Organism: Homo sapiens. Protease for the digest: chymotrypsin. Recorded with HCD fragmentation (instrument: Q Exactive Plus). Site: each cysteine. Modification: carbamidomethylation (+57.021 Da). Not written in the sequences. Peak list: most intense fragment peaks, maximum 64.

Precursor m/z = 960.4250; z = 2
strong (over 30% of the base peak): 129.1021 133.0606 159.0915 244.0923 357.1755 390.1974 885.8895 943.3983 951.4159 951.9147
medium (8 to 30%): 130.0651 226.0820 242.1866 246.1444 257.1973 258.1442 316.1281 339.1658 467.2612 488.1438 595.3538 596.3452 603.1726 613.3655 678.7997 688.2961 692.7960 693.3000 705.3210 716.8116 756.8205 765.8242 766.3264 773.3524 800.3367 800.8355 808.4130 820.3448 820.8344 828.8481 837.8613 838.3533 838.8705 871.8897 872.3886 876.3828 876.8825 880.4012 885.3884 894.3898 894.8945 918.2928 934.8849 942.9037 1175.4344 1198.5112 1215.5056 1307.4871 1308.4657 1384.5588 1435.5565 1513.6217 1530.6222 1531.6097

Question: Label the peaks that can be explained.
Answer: y1 (133.0606) | immonium W (159.0915) | b2-H2O (226.0820) | IK internal (242.1866) | b2 (244.0923) | y2 (246.1444) | KK internal (257.1973) | SGL internal (258.1442) | WE internal (316.1281) | b3-H2O (339.1658) | b3 (357.1755) | y4 (390.1974) | b4-H2O (467.2612) | PDCD internal (488.1438) | b5-H2O (595.3538) | b5-NH3 (596.3452) | PDCDD internal (603.1726) | b5 (613.3655) | y6-NH3 (688.2961) | b11-NH3++ (692.7960) | b11-NH3++ iso1 (693.3000) | y6 (705.3210) | b12-H2O++ (756.8205) | b12++ (765.8242) | b12++ iso1 (766.3264) | b13-H2O++ (800.3367) | b13-NH3++ (800.8355) | b7-NH3 (808.4130) | y7 (820.3448) | b14-H2O++ (828.8481) | b14++ (837.8613) | y14++ (838.8705) | b15-H2O++ (885.3884) | b15-NH3++ (885.8895) | b15++ (894.3898) | b15++ iso1 (894.8945) | prec-H2O++ (951.4159) | prec-NH3++ (951.9147) | b10-NH3 (1198.5112) | y11 (1307.4871) | b11-NH3 (1384.5588) | y12 (1435.5565) | b12-NH3 (1513.6217)

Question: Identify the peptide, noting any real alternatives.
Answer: QDIKKPDCDDWESGLN, secure, 99%